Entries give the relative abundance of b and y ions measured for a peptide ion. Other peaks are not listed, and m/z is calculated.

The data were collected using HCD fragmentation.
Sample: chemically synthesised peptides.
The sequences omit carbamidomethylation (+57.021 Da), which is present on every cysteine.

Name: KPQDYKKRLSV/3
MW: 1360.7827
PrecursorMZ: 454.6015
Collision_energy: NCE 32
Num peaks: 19
118.086 2 y1
205.118 2 y2
226.155 2 b2
354.214 2 b3
365.750 4 y6²⁺
447.282 27 y7²⁺
469.241 17 b4
474.303 9 y4
504.795 3 y8²⁺
568.825 14 y9²⁺
602.398 32 y5
617.351 100 y10²⁺
622.859 2 b10²⁺
632.304 3 b5
730.493 11 y6
760.399 1 b6
893.557 10 y7
1008.584 18 y8
1136.642 5 y9

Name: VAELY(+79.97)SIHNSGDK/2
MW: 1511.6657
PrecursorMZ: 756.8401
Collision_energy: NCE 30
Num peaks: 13
147.113 33 y1
171.113 72 b2
300.155 69 b3
406.193 15 y4
520.236 45 y5
550.724 18 y9²⁺
607.266 66 y10²⁺
657.295 70 y6
671.787 22 y11²⁺
707.306 83 y12²⁺
857.411 63 y8
1100.441 100 y9
1213.525 44 y10

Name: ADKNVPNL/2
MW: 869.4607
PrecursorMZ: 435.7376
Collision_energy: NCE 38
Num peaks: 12
132.102 41 y1
187.071 12 b2
246.145 27 y2
313.169 3 b6²⁺
315.166 29 b3
343.198 47 y3
429.209 91 b4
442.266 3 y4
528.278 100 b5
625.330 5 b6
684.404 3 y6
739.373 3 b7

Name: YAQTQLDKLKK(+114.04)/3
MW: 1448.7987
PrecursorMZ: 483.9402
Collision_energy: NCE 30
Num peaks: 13
235.108 31 b2
261.156 36 y1
373.232 7 y5²⁺
389.251 21 y2
502.335 10 y3
544.327 41 y8²⁺
608.356 53 y9²⁺
630.430 11 y4
643.875 100 y10²⁺
745.457 17 y5
858.541 17 y6
986.599 7 y7
1087.647 16 y8

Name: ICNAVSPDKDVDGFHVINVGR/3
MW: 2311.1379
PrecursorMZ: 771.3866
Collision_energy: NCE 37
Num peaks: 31
175.119 27 y1
232.140 23 y2
274.122 74 b2
331.209 14 y3
388.165 36 b3
397.735 23 y7²⁺
445.252 52 y4
459.202 39 b4
471.269 4 y8²⁺
499.780 13 y9²⁺
557.294 5 y10²⁺
558.336 100 y5
606.828 9 y11²⁺
657.404 94 y6
664.341 6 y12²⁺
728.389 31 y13²⁺
785.902 10 y14²⁺
794.463 54 y7
834.429 39 y15²⁺
877.945 29 y16²⁺
927.479 8 y17²⁺
941.532 13 y8
962.997 9 y18²⁺
998.553 91 y9
1113.580 57 y10
1212.648 35 y11
1314.599 4 b12
1327.675 34 y12
1455.770 5 y13
1570.797 7 y14
1667.850 8 y15

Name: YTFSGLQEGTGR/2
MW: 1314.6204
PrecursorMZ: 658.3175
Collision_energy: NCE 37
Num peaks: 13
175.119 18 y1
232.140 11 y2
265.118 35 b2
324.159 2 y6²⁺
333.188 9 y3
390.210 71 y4
519.252 42 y5
647.311 49 y6
760.395 21 y7
817.416 69 y8
904.448 100 y9
1051.517 65 y10
1152.564 16 y11

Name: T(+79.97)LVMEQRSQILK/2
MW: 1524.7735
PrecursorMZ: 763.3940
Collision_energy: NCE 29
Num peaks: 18
147.113 66 y1
260.197 85 y2
295.105 8 b2
373.281 18 y3
394.174 20 b3
436.769 4 y7²⁺
566.811 52 y9²⁺
588.372 9 y5
616.345 61 y10²⁺
672.887 100 y11²⁺
744.473 21 y6
872.531 40 y7
1001.574 39 y8
1132.614 98 y9
1231.683 29 y10
1266.591 10 b10
1344.767 11 y11
1379.675 6 b11

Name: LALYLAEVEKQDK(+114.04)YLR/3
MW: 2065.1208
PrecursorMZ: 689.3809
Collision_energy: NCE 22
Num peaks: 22
175.119 2 y1
185.128 41 b2
298.213 22 b3
451.266 2 y3
461.276 15 b4
532.796 4 y7²⁺
574.360 8 b5
597.317 6 y8²⁺
645.397 4 b6
646.852 7 y9²⁺
687.369 1 b12²⁺
693.404 2 y4
711.373 17 y10²⁺
746.891 67 y11²⁺
774.440 1 b7
803.433 72 y12²⁺
808.431 2 y5
884.965 97 y13²⁺
936.490 2 y6
941.507 100 y14²⁺
946.512 3 b15²⁺
977.026 34 y15²⁺

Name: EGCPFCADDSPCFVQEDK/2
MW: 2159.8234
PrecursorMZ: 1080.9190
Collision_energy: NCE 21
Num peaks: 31
147.113 4 y1
262.140 12 y2
347.102 19 b3
391.182 17 y3
519.241 45 y4
591.223 16 b5
618.309 19 y5
751.254 12 b6
765.378 7 y6
785.811 2 y13²⁺
822.291 9 b7
907.872 100 y15²⁺
925.408 2 y7
937.318 5 b8
987.887 18 y16²⁺
1016.398 1 y17²⁺
1022.461 40 y8
1052.345 8 b9
1109.493 22 y9
1139.377 15 b10
1224.520 13 y10
1339.547 22 y11
1396.460 2 b12
1410.584 22 y12
1543.529 3 b13
1570.615 17 y13
1642.597 9 b14
1717.683 2 y14
1770.656 2 b15
1814.736 9 y15
1899.698 2 b16

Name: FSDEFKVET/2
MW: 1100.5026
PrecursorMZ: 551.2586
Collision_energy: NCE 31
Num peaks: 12
120.066 100 y1
235.108 56 b2
350.135 19 b3
476.271 47 y4
479.177 45 b4
623.340 42 y5
626.246 21 b5
752.383 22 y6
853.409 23 b7
867.409 60 y7
954.441 54 y8
982.452 17 b8

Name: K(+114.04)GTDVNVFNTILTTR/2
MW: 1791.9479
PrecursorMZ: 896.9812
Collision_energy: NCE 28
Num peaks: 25
175.119 9 y1
276.167 12 y2
300.167 24 b2
377.214 28 y3
401.214 18 b3
490.298 39 y4
516.241 22 b4
603.382 14 y5
615.310 46 b5
704.430 18 y6
729.353 15 b6
818.473 36 y7
828.421 36 b7
965.541 100 y8
975.489 13 b8
1064.610 33 y9
1089.532 8 b9
1178.653 87 y10
1277.721 31 y11
1303.664 9 b11
1392.748 21 y12
1416.748 7 b12
1493.796 20 y13
1517.796 2 b13
1550.817 15 y14